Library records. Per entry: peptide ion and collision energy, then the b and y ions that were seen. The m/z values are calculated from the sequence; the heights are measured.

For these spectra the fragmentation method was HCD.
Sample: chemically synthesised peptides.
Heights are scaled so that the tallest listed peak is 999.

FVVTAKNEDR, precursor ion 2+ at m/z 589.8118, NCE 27
175.119 170 y1
247.144 689 b2
290.146 160 y2
331.167 20 y5++
346.213 130 b3
366.685 30 y6++
417.209 270 y7++
419.188 20 y3
447.260 70 b4
466.743 999 y8++
516.278 200 y9++
518.297 50 b5
533.231 190 y4
646.392 10 b6
661.326 250 y5
732.363 300 y6
760.435 20 b7
833.411 679 y7
889.478 70 b8
932.480 639 y8
1004.505 70 b9
1031.548 20 y9

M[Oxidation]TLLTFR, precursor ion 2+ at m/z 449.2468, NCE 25
175.119 70 y1
249.090 450 b2
268.663 20 y4++
322.187 120 y2
325.205 40 y5++
362.174 160 b3
423.235 649 y3
475.258 30 b4
536.319 999 y4
649.403 889 y5
750.451 230 y6

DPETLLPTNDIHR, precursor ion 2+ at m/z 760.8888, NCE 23
175.119 30 y1
312.178 20 y2
342.130 50 b3
425.262 20 y3
426.720 10 y7++
443.177 100 b4
556.261 240 b5
590.328 40 y10++
654.849 30 y11++
669.345 509 b6
703.375 350 y12++
755.379 20 y6
852.432 999 y7
965.516 270 y8
1078.600 80 y9
1179.648 40 y10
1346.659 20 b12

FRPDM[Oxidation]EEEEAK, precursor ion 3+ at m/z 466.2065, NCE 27
147.113 260 y1
218.150 699 y2
258.632 180 b4++
304.177 819 b2
332.150 549 b5++
347.193 170 y3
396.671 240 b6++
401.230 20 b3
441.181 50 y7++
461.192 130 b7++
476.235 799 y4
516.257 999 b4
525.714 50 b8++
547.221 400 y9++
590.235 40 b9++
605.278 809 y5
625.272 190 y10++
663.292 450 b5
734.320 679 y6
792.334 260 b6
881.356 20 y7
921.377 40 b7
996.383 40 y8
1050.420 20 b8

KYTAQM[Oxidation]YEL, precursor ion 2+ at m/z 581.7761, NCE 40
132.102 809 y1
261.145 30 y2
292.166 190 b2
296.658 330 b5++
370.176 250 b6++
393.213 200 b3
424.208 30 y3
464.250 440 b4
592.309 999 b5
739.344 569 b6
902.408 90 b7
1031.450 30 b8